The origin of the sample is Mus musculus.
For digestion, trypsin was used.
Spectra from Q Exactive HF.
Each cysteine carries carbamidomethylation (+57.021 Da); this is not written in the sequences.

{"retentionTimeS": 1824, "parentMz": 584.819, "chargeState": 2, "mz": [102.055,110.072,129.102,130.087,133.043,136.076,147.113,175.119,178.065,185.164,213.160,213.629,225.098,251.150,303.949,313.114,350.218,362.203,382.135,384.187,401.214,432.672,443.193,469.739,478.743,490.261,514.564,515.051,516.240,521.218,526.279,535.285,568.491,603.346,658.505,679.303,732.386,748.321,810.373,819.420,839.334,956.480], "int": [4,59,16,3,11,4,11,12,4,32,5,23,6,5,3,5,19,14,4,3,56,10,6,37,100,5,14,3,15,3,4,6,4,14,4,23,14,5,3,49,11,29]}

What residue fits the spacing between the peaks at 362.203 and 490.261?
The separation is 128.058, consistent with glutamine (Q) at residue mass 128.059.

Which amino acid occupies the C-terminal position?
It is lysine (K).

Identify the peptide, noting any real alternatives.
{"VIHSELQGGTK": "99%"}

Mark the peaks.
imm E = 102.055; imm H = 110.072; y1-H2O = 129.102; y1-NH3 = 130.087; y1 = 147.113; a2 = 185.164; b2 = 213.160; HS internal = 225.098; IH internal = 251.150; b3 = 350.218; y4 = 362.203; y9-H2O²⁺ = 469.739; y9²⁺ = 478.743; y5 = 490.261; y10-H2O²⁺ = 526.279; y10²⁺ = 535.285; y6 = 603.346; y7 = 732.386; y8 = 819.420; y9 = 956.480
Likely also present: ESNCYDPER (2+), giving y1 = 175.119; y3 = 401.214; y4 = 516.240; y5 = 679.303; y6 = 839.334